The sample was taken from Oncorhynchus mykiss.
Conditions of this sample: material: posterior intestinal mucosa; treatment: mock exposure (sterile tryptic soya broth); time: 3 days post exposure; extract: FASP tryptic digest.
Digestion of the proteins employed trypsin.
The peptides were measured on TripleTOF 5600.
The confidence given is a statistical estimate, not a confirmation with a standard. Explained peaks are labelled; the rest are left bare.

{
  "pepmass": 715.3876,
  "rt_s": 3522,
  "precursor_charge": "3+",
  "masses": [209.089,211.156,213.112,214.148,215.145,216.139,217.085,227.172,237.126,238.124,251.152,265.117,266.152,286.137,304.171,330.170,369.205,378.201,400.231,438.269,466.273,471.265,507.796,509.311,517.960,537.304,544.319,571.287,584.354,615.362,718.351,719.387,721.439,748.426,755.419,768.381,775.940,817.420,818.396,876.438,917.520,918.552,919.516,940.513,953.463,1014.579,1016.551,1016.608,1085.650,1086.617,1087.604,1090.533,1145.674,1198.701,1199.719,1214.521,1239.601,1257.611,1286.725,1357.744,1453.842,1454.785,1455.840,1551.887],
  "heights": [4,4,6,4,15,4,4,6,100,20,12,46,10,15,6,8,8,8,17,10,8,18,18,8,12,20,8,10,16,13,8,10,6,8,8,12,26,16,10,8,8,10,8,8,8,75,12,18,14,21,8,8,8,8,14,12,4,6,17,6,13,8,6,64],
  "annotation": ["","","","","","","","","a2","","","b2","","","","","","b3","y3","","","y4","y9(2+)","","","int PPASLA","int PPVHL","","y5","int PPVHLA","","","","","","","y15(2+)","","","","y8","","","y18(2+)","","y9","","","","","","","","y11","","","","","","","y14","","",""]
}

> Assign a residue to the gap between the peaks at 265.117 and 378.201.
Gap: 113.084 | Match: leucine or isoleucine (L/I) | Residue mass: 113.084

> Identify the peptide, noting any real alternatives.
TYITDPPASLAPPVHLAPQR
Posterior probability: 99%